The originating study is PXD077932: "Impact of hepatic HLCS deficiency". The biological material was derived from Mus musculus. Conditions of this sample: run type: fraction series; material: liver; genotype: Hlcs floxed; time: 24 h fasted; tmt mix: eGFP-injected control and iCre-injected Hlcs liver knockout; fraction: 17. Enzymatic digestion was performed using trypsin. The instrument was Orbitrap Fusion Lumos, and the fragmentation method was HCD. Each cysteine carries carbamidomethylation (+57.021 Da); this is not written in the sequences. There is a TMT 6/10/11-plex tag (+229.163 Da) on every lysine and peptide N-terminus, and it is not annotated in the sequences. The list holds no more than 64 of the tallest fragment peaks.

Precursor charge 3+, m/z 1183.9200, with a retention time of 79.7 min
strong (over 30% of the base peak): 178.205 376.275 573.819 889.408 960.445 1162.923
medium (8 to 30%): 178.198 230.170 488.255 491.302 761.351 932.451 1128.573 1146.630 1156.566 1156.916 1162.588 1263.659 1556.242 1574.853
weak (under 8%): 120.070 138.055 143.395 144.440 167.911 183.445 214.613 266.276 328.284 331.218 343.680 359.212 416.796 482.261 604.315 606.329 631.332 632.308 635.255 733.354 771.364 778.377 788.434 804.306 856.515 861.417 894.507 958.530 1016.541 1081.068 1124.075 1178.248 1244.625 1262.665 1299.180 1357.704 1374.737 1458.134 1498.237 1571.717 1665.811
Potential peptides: {"EEGSEQAPVM(+15.99)SEDELVSIIDGVLRDDDK": "confident, 99%"}
Modifications: oxidation on M10
Precursor error: -1.8 ppm
From protein: Multiple coagulation factor deficiency protein 2 homolog (Mcfd2, Q8K5B2)
Residues: 102-129
Organism: Mus musculus
Measured neutral mass: 3548.738 Da
Annotation: 230.170 whole tag; 331.218 a1+; 359.212 b1+; 376.275 y1+; 488.255 b2+; 491.302 y2+; 573.819 y8++; 604.315 a4+; 606.329 y3+; 631.332 y9++; 632.308 b4+; 733.354 a5+; 761.351 b5+; 861.417 a6+; 889.408 b6+; 932.451 a7+; 958.530 y15++; 960.445 b7+; 1124.075 y18++; 1128.573 a9+; 1146.630 y8+; 1156.566 b9+; 1162.588 parent-CH4SO+++; 1178.248 parent-NH3+++; 1244.625 y9-NH3+; 1357.704 y10-NH3+; 1374.737 y10+; 1574.853 y12+